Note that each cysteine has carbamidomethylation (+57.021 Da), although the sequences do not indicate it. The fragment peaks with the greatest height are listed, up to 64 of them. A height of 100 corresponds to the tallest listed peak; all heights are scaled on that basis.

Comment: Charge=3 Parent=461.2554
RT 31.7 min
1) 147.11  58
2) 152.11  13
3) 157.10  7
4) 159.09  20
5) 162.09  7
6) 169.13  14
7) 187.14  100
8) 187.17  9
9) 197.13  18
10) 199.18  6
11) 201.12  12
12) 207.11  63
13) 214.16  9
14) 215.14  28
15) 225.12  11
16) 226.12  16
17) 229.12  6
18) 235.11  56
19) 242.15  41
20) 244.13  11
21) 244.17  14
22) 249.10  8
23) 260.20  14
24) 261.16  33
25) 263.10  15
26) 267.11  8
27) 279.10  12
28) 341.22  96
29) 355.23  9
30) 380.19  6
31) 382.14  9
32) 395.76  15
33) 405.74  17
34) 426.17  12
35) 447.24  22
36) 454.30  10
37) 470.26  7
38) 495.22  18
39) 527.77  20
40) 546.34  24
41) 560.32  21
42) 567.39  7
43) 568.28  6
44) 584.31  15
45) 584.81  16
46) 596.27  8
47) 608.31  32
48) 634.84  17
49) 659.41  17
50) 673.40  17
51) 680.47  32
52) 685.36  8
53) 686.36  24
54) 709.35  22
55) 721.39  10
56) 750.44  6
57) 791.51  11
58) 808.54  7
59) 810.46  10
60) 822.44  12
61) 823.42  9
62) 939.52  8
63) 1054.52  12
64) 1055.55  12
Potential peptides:
- LTLDEHLIWNK (0.99)
Mods: none; Calculated mass: 1380.7402 Da; Precursor mass error: +3.0 ppm; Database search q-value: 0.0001; Neutral mass: 1380.744 Da; Residues whose order the peaks leave open: none
Peak identities: y1 (147.11), immonium W (159.09), a2 (187.14), b2-H2O (197.13), b2 (215.14), y2-NH3 (244.13), y2 (261.16), DEH internal (382.14), y6++ (405.74), y3 (447.24), y7++ (470.26), LDEH internal (495.22), y8++ (527.77), y4 (560.32), y9++ (584.31), y9++ isotope (584.81), y10++ (634.84), y5 (673.40), b6 (709.35), y6 (810.46), b7 (822.44), y7 (939.52), y8 (1054.52)
Likely co-fragmented peptide: IQILLPPK, 2+, precursor 461.31. Ions: b2 (242.15), y2 (244.17), y3 (341.22), b3 (355.23), y4 (454.30), y5 (567.39), y6 (680.47)

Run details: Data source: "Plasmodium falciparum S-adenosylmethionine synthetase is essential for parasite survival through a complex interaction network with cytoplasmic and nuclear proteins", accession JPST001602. The sample: organism: Plasmodium falciparum; strain: NF54; extract: streptavidin pull-down of biotinylated proteins; method: nanoLC-MS/MS Orbitrap Exploris 480 DDA positive mode. The enzyme used for digestion was trypsin. Fragmented by HCD.